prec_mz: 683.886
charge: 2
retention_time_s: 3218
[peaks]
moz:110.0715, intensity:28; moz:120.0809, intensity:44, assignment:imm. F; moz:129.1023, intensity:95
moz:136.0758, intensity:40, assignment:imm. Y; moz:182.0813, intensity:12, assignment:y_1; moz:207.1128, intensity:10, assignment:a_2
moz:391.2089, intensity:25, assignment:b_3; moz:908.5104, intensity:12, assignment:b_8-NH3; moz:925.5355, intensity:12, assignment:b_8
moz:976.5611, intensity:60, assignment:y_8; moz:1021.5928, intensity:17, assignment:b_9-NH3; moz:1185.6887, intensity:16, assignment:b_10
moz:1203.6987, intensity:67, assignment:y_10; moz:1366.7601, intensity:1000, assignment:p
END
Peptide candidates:
* YARPLPARLFY, probability 90%
Modifications: none
Theoretical neutral mass: 1365.7557 Da
Matched intensity: 91%
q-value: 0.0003
Organism: Homo sapiens
Neutral mass: 1365.757 Da
Residues whose order the peaks leave open: A2-R3, P4-R8, L9-F10

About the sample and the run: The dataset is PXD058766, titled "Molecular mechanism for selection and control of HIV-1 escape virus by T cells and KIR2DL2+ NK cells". The study's record names Homo sapiens and Human immunodeficiency virus 1. Recorded for this sample: strain: CD4.221-C*12:02; material: B lymphoblastoid cells; treatment: HIV-1 NL4-3 PolV472A infection; genotype: virus Pol V472A mutant; time: 3 days post infection; extract: HLA class I peptides (W6/32 immunoprecipitation); fraction: even fraction pool. The samples were not digested with a protease. Run on Q Exactive HF.